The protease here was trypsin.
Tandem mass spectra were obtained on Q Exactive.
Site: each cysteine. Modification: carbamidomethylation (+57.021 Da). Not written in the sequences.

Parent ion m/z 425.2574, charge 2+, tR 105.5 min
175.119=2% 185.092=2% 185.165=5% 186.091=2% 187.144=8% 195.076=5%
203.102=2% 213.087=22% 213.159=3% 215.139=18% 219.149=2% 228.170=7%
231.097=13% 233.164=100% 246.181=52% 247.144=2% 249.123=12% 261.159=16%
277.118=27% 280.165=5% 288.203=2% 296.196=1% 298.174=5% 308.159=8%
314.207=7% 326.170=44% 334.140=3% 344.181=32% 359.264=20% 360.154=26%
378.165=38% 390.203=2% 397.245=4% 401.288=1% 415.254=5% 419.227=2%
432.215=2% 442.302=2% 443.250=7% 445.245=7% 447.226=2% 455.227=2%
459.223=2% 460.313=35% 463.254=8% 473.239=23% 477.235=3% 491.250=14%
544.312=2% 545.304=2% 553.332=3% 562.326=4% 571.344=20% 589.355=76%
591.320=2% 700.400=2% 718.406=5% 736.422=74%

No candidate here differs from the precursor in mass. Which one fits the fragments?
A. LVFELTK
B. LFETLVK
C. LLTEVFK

LFETLVK (B). How many b and y ions does each candidate match? 2 for A, 8 for B and 1 for C.

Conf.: 0.99
Peak identities:
246.181	y(2)
359.264	y(3)
460.313	y(4)
589.355	y(5)
736.422	y(6)
261.159	b(2)
390.203	b(3)
491.250	b(4)
228.170	y(2)-H2O
442.302	y(4)-H2O
571.344	y(5)-H2O
718.406	y(6)-H2O
473.239	b(4)-H2O
233.164	a(2)
463.254	a(4)
185.165	LV-CO internal
187.144	TL-CO internal
203.102	ET-CO internal
213.087	ET-H2O internal
213.159	LV internal
215.139	TL internal
231.097	ET internal
249.123	FE-CO internal
277.118	FE internal
296.196	TLV-H2O internal
314.207	TLV internal
326.170	ETL-H2O internal
344.181	ETL internal
360.154	FET-H2O internal
378.165	FET internal
443.250	ETLV internal